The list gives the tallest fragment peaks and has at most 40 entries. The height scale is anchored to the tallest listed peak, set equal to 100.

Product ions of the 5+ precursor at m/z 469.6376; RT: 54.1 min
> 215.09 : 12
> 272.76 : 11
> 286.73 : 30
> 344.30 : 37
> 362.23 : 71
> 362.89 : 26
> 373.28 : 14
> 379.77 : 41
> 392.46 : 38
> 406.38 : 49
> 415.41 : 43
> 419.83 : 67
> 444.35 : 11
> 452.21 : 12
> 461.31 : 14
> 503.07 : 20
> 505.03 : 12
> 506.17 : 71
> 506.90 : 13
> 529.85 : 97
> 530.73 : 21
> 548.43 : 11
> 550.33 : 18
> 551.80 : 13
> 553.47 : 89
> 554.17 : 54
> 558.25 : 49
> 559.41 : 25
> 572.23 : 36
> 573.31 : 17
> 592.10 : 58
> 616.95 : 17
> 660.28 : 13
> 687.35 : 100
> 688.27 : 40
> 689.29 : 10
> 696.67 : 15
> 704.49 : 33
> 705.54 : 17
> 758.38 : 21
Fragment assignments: 419.83 = y8++, 505.03 = y10++ +AV, 548.43 = y11++ +S, 506.17 = y15+++, 529.85 = y16+++ +A, 553.47 = y17+++ +A, 572.23 = b4, 286.73 = b4++, 687.35 = b5 +D, 344.30 = b5++, 758.38 = b6 +A, 379.77 = b6++, 415.41 = b7++ +A, 704.49 = b13++, 573.31 = b4 isotope, 688.27 = b5 isotope
Top hit: HFTWDAAGHLISAVDPTGGVHR, 90%
Formula: C105H154N32O30
Error: +0.3 ppm
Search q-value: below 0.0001
Protein's organism: Cutibacterium granulosum
Precursor neutral mass: 2343.152 Da
Order taken from the database: H1-W4, G8-I11, D15-R22

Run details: The sample was prepared from Cutibacterium granulosum DSM 20700. Proteins were digested with trypsin. Mass spectrometer: Orbitrap Fusion Lumos. Fragmentation method: CID. The fragment scans are low resolution (about ±0.5 m/z).